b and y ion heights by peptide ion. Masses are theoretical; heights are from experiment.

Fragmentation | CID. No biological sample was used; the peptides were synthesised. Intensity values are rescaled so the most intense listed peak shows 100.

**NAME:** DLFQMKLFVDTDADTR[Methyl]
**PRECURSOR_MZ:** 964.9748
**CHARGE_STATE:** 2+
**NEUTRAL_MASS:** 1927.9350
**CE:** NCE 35
290.182	16 (y2)
376.187	8 (b3)
405.209	3 (y3)
453.712	7 (y8^2)
476.246	7 (y4)
504.245	17 (b4)
512.270	1 (b8^2)
561.804	3 (b9^2)
619.318	8 (b10^2)
635.286	35 (b5)
647.836	9 (y11^2)
669.842	8 (b11^2)
692.321	45 (y6)
713.356	6 (y12^2)
763.381	5 (b6)
777.385	2 (y13^2)
807.348	28 (y7)
820.387	15 (b14^2)
850.919	15 (y14^2)
870.911	9 (b15^2)
876.465	54 (b7)
906.416	32 (y8)
907.461	52 (y15^2)
1023.533	20 (b8)
1053.485	100 (y9)
1122.602	21 (b9)
1166.569	77 (y10)
1237.629	21 (b10)
1294.664	30 (y11)
1338.676	5 (b11)
1425.704	15 (y12)
1453.703	12 (b12)
1524.740	3 (b13)
1639.767	31 (b14)
1740.815	8 (b15)
1813.915	2 (y15)

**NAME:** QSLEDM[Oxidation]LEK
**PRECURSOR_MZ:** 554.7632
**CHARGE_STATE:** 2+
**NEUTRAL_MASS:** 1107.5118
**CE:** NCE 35
216.098	5 (b2)
268.641	1 (y4^2)
276.155	14 (y2)
329.182	5 (b3)
389.239	13 (y3)
390.676	4 (y6^2)
447.218	28 (y7^2)
458.225	5 (b4)
490.734	19 (y8^2)
536.275	50 (y4)
573.251	5 (b5)
651.302	100 (y5)
780.344	47 (y6)
833.371	2 (b7)
893.428	18 (y7)
962.414	10 (b8)
980.461	3 (y8)

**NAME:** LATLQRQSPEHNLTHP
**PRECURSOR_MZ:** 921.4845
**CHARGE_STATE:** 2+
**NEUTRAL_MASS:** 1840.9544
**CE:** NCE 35
467.261	2 (y4)
581.304	1 (y5)
631.336	2 (b11^2)
683.420	2 (b6)
688.357	13 (b12^2)
718.363	7 (y6)
744.900	15 (b13^2)
778.900	1 (y13^2)
795.423	16 (b14^2)
811.478	6 (b7)
847.406	3 (y7)
863.953	100 (b15^2)
864.942	3 (y15^2)
898.510	6 (b8)
944.458	2 (y8)
995.563	1 (b9)
1124.606	9 (b10)
1261.665	6 (b11)
1375.708	2 (b12)
1488.792	5 (b13)
1589.839	4 (b14)

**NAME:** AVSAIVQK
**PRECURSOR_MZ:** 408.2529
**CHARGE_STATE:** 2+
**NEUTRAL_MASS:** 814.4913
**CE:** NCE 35
147.113	1 (y1)
171.113	27 (b2)
258.145	4 (b3)
279.684	6 (y5^2)
323.200	2 (y6^2)
329.182	1 (b4)
374.240	4 (y3)
442.266	2 (b5)
487.324	4 (y4)
541.334	4 (b6)
558.361	5 (y5)
645.393	100 (y6)
669.393	4 (b7)